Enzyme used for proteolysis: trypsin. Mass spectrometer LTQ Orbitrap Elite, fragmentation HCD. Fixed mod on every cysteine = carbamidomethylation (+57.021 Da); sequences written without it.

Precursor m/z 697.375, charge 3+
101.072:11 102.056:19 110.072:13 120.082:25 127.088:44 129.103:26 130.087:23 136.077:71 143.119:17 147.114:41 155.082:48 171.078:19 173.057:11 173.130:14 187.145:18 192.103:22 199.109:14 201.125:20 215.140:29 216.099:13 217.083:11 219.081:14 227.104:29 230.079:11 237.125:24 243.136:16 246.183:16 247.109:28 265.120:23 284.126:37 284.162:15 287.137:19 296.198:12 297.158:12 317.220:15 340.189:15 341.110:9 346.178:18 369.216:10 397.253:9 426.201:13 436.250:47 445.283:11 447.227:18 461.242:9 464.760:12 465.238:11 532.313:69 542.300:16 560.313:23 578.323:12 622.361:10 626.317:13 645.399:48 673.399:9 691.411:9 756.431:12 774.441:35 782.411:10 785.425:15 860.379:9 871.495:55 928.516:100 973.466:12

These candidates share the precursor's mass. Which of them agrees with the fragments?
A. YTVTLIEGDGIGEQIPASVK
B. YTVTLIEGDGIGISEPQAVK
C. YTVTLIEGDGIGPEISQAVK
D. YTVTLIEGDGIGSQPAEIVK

Answer: C (YTVTLIEGDGIGPEISQAVK). Matched b and y ion counts: 10 for A, 12 for B, 15 for C and 10 for D.

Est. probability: 0.99
Fragment matches: y1 147.114; y2 246.183; y3 317.220; y4 445.283; y5 532.313; y6 645.399; y7 774.441; y8 871.495; y8^2 436.250; y9 928.516; y9^2 464.760; b2 265.120; b4 465.238; b5 578.323; b6 691.411; y1-18 129.103; y1-17 130.087; y7-18 756.431; b2-18 247.109; b3-18 346.178; b4-18 447.227; b5-18 560.313; b6-18 673.399; a2 237.125; int(GP-28) 127.088; int(GP) 155.082; int(GD) 173.057; int(TV-28) 173.130; int(TL-28) 187.145; int(PE-28) 199.109; int(TV) 201.125; int(TL) 215.140; int(SQ) 216.099; int(PE) 227.104; int(GDG) 230.079; int(IE) 243.136; int(GPE) 284.126; int(SQA) 287.137; int(PEI) 340.189; int(PEISQA) 626.317; imm(Q) 101.072; imm(E) 102.056; imm(Y) 136.077